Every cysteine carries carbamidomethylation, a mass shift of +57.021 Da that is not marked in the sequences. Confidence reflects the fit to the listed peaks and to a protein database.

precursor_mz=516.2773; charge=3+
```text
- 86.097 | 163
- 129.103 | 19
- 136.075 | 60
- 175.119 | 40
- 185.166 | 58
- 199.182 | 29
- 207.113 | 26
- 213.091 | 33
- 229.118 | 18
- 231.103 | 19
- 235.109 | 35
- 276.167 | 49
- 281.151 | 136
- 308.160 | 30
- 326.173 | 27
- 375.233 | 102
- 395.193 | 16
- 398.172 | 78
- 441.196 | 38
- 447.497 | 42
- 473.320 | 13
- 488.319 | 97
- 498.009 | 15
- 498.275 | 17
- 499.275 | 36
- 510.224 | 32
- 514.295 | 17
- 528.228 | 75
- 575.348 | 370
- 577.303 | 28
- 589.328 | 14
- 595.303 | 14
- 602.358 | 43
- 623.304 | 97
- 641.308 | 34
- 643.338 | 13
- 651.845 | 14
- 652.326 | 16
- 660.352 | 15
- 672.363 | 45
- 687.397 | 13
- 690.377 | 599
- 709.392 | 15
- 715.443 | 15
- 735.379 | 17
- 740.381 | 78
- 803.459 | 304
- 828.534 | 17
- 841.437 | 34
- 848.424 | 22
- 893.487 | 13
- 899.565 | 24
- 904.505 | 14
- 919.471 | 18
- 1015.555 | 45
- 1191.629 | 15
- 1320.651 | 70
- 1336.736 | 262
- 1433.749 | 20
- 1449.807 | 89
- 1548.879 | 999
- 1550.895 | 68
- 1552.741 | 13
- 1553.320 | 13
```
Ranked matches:
* LLEDAELTLHAGHK	0.60
Precursor neutral mass: 1545.810 Da
Fragment matches: Imm-L/I = 86.097, y_1-H2O = 129.103, a_2 = 199.182, y_12-NH3^2 = 652.326, y_11 = 1191.629, y_12 = 1320.651, y_13 = 1433.749

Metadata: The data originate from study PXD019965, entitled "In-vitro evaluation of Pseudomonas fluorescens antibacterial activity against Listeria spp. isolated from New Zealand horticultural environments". The biological source of the sample is Pseudomonas fluorescens. Recorded for this sample: material: cells; medium: BHI broth; time: 24 h growth; extract: whole-cell lysate, tryptic digest. The peptides result from digestion with trypsin. Mass spectrometer used: TripleTOF 6600.